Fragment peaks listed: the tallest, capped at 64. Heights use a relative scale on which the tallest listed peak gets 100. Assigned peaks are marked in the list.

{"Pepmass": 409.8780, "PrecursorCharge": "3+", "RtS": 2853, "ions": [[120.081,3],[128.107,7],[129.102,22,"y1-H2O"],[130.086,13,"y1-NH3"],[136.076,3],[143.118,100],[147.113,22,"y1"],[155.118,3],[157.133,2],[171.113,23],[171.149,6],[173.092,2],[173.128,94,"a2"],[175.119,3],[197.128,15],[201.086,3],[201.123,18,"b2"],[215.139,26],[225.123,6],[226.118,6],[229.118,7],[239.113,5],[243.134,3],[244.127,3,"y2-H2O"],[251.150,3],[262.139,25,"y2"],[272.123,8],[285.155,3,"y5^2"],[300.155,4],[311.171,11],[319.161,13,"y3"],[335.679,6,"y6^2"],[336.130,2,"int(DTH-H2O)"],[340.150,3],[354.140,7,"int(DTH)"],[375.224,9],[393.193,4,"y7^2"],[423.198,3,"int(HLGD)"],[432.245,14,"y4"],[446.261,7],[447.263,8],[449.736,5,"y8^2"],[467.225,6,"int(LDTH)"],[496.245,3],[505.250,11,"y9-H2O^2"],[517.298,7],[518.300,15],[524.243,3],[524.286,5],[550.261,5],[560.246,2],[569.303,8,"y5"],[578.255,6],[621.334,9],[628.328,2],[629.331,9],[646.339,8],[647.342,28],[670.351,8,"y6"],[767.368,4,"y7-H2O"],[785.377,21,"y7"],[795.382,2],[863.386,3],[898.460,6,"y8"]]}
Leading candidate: TVELDTHLGDK
ID confidence: firm
Competing matches: none found
Modified residues: none
Theoretical neutral mass: 1226.6143 Da
Intensity explained: 45%
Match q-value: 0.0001
Measured neutral mass: 1226.612 Da
Residues whose order the peaks leave open: T1-V2
Probable second peptide in the scan: GLEAALDK [z=2] - 171.113 is b2; 300.155 is b3; 375.224 is y3; 446.261 is y4; 517.298 is y5; 646.339 is y6

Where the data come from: Taxonomy: Marchantia polymorpha. The digesting enzyme was trypsin. Spectra were recorded on Orbitrap Exploris 480 using HCD fragmentation.